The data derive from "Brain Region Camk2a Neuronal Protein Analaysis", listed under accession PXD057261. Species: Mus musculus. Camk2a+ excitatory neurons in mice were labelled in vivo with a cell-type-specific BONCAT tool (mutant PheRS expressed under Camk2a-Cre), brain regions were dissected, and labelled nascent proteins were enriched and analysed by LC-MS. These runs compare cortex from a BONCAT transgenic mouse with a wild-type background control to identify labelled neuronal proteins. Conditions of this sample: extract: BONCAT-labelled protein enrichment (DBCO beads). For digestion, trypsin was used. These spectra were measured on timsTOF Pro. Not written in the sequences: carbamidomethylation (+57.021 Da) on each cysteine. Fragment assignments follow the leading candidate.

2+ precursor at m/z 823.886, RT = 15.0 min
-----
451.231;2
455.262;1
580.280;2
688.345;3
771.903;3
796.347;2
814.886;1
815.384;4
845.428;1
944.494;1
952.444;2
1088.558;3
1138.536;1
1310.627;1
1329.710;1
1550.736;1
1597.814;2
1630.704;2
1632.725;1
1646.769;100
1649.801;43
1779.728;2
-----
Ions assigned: 451.231 [b(4)+], 580.280 [b(5)+], 796.347 [b(7)+], 814.886 [p-H2O++], 815.384 [p-NH3++], 1646.769 [p+]
Hits:
- HEAIETDIAAYEER	tentative
Observed mass: 1645.757 Da